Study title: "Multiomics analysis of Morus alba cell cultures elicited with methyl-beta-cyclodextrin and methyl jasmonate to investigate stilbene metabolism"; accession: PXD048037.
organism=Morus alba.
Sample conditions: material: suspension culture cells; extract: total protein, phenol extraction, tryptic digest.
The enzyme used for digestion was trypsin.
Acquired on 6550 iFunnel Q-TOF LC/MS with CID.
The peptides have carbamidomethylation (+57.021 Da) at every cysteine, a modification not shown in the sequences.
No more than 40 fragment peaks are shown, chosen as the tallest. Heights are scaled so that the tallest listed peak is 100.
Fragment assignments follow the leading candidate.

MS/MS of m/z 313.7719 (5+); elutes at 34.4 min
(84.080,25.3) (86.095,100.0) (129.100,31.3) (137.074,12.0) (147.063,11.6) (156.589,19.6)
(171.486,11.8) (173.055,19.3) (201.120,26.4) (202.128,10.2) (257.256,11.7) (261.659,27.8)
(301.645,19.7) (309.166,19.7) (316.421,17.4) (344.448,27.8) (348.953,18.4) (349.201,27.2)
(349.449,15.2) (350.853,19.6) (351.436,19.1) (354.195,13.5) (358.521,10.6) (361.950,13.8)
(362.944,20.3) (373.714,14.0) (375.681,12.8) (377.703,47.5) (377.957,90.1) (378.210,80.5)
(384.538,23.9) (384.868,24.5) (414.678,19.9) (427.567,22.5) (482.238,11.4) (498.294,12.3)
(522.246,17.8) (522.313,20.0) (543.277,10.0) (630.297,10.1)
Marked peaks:
84.080: imm(K-NH3)
86.095: imm(L/I)
173.055: b2
261.659: y4(2+)
350.853: y8(3+)
375.681: b7-NH3(2+)
384.538: y9(3+)
482.238: KTDH internal
522.313: y4
630.297: b6
Putative IDs:
1. GDLKTDHYLPIHR	0.90
Modified residues: none | Molecular formula: C70H109N21O20 | Theoretical neutral mass: 1563.8158 Da | Error: +4.7 ppm | Matched intensity: 28% | Bonds covered: 5 of 12 | Protein: ATP synthase subunit beta (L484_025862, W9R2H6) | Precursor neutral mass: 1563.823 Da | Order not fixed by the main ion series: G1-D2, L3-K4, H7-L9, P10-R13